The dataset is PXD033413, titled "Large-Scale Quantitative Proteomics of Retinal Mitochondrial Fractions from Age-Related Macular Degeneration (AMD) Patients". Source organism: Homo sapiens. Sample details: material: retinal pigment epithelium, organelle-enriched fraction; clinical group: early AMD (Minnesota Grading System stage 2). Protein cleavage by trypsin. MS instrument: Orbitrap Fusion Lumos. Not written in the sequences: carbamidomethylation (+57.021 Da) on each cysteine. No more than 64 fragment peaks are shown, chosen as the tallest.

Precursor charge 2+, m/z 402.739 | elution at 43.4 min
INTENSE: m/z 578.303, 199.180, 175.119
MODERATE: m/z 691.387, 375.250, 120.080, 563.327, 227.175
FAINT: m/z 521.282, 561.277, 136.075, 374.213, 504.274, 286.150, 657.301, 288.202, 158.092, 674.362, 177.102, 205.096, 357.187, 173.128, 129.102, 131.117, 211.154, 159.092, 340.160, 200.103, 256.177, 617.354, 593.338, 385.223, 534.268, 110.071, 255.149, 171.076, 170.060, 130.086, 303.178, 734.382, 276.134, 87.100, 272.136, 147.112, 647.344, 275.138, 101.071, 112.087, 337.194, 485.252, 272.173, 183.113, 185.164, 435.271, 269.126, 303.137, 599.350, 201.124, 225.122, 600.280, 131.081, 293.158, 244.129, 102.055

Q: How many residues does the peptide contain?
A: 7 amino acid residues.

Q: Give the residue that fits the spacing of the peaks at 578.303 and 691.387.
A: With a residue mass of 113.084, leucine or isoleucine (L/I) matches the gap of 113.084.

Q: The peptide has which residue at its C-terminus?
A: Arginine, R.

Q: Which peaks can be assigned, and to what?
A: 175.119 y1 +R; 303.178 y2 +Q; 374.213 y3 +A; 521.282 y4 +F; 578.303 y5 +G; 691.387 y6 +I; 227.175 b2 +LI; 158.092 y1-NH3; 286.150 y2-NH3; 357.187 y3-NH3; 561.277 y5-NH3; 674.362 y6-NH3; 199.180 a2; 177.102 int. GF-CO; 200.103 int. AQ; 205.096 int. GF; 276.134 int. GFA; 101.071 imm. Q; 112.087 imm. R-NH3; 120.080 imm. F

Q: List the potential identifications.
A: LIGFAQR (secure)

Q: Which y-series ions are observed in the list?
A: y1, y2, y3, y4, y5 and y6.

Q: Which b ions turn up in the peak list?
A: b2.